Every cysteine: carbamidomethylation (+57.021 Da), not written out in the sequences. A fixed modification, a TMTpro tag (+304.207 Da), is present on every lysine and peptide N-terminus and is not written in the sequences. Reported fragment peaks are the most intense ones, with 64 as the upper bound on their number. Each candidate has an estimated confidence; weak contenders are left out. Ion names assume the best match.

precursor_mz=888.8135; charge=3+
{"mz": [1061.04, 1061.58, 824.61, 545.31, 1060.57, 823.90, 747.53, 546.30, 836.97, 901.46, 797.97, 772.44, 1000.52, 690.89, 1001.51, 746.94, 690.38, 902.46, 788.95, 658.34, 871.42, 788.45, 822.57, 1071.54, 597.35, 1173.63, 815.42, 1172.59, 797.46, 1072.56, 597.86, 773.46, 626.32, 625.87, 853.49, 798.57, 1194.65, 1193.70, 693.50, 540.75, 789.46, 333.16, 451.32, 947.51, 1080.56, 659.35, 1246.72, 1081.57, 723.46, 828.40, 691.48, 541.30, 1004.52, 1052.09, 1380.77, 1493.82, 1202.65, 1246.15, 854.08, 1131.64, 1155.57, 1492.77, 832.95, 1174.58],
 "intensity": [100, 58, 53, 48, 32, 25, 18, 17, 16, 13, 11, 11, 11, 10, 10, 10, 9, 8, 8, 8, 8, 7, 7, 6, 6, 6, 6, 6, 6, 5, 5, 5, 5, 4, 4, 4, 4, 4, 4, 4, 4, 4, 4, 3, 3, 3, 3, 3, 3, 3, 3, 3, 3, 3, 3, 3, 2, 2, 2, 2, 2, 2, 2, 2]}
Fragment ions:
mz,ion
333.16,y3 +ASR
545.31,y5 +PD
658.34,y6 +L
772.44,y7 +N
901.46,y8 +E
451.32,y8++
1000.52,y9 +V
1071.54,y10 +A
1172.59,y11 +T
723.46,b4
822.57,b5 +V
1080.56,b7 +EE
1193.70,b8 +L
690.38,b10++ +GE
1492.77,b11 +I
746.94,b11++
797.46,b12++ +T
832.95,b13++ +A
1061.04,b17++
1155.57,y11-NH3
788.45,b12-H2O++
823.90,b13-H2O++
546.30,y5 isotope
659.35,y6 isotope
773.46,y7 isotope
902.46,y8 isotope
1072.56,y10 isotope
Interpretation: FTGIVEELGEITAVENLPDASR (confidence 90%)
Mods: only the fixed ones
Chemical formula: C111[13C]7H191N27[15N]2O40
Precursor mass error: +7.8 ppm
Share of listed intensity explained: 51%
Species: Streptomyces formicae
Precursor neutral mass: 2663.419 Da
Residues whose order the peaks leave open: F1-I4, G9-E10, P18-D19, A20-R22

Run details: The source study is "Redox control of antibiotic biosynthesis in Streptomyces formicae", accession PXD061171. The sample is from Streptomyces formicae. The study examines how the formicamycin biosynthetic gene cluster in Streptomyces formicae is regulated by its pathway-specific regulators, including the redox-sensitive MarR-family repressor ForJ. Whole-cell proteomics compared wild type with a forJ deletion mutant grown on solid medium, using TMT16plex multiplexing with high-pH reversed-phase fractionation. Conditions of this sample: material: whole-cell biomass; medium: SFM agar; time: 5 days growth. The proteins were cleaved with trypsin. Fragmentation by CID; spectra measured on Orbitrap Eclipse. Expect fragment mass errors of up to 0.5 m/z.